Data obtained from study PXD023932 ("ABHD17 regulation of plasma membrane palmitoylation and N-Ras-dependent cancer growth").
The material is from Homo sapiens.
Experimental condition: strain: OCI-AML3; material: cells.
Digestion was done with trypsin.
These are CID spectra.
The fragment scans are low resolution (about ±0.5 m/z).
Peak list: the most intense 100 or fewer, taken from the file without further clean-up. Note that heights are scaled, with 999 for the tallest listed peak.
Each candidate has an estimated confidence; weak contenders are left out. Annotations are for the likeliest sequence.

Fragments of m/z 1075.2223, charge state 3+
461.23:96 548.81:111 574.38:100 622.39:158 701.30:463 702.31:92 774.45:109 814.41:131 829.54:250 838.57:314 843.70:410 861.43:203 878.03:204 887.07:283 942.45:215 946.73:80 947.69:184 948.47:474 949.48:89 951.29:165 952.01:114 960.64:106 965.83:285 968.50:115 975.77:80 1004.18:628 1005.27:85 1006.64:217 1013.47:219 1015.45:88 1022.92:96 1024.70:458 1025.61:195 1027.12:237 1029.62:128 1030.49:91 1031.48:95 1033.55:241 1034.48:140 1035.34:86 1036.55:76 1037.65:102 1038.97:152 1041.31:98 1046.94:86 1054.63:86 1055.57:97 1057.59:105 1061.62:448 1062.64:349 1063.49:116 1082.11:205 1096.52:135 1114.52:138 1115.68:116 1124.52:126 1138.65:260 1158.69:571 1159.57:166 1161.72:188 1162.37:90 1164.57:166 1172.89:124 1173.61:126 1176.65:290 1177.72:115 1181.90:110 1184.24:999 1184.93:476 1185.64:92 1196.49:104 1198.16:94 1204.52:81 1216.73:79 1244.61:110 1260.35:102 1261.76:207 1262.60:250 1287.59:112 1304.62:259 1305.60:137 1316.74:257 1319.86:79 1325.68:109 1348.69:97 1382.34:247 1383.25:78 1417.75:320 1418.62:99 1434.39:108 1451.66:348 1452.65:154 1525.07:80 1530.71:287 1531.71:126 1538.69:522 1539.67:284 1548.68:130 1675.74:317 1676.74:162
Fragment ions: 461.23 = y4, 574.38 = y5, 701.30 = b4, 702.31 = b4 isotope, 774.45 = y7, 814.41 = b5, 838.57 = y15++, 843.70 = b13++, 861.43 = y8, 878.03 = b14-H2O++, 887.07 = b14++, 942.45 = b6, 948.47 = y9, 949.48 = y9 isotope, 960.64 = b15++, 1013.47 = b7, 1024.70 = b16++, 1055.57 = y19++, 1061.62 = y10, 1062.64 = y10 isotope, 1082.11 = b17++, 1096.52 = b8-H2O, 1114.52 = b8, 1115.68 = b8 isotope, 1138.65 = b18++, 1176.65 = y11, 1177.72 = y11 isotope, 1216.73 = b20-H2O++, 1244.61 = b9-NH3, 1262.60 = y23++, 1287.59 = y12-NH3, 1304.62 = y12, 1305.60 = y12 isotope, 1316.74 = b22-H2O++, 1319.86 = y24++, 1325.68 = b22++, 1348.69 = b10, 1382.34 = b23++, 1417.75 = b24++, 1451.66 = y13, 1452.65 = y13 isotope, 1530.71 = b12-H2O, 1538.69 = y14, 1539.67 = y14 isotope, 1548.68 = b12, 1675.74 = y15, 1676.74 = y15 isotope
Possible peptides:
1. (tmt)-QVEDLQATFSSIHSFQDLSSSILAQSR [confident]
Mods: a TMT 6/10/11-plex tag on the N-terminus | Molecular formula: C137[13C]4H224N37[15N]O48 | Mass error: +2.8 ppm | Bond coverage: 19 of 26 | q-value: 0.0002 | Protein: Perilipin-3 (PLIN3, O60664) | Observed mass: 3222.645 Da | Residues whose order the peaks leave open: Q1-E3, F9-S10, S11-I12, S21-I22, Q25-R27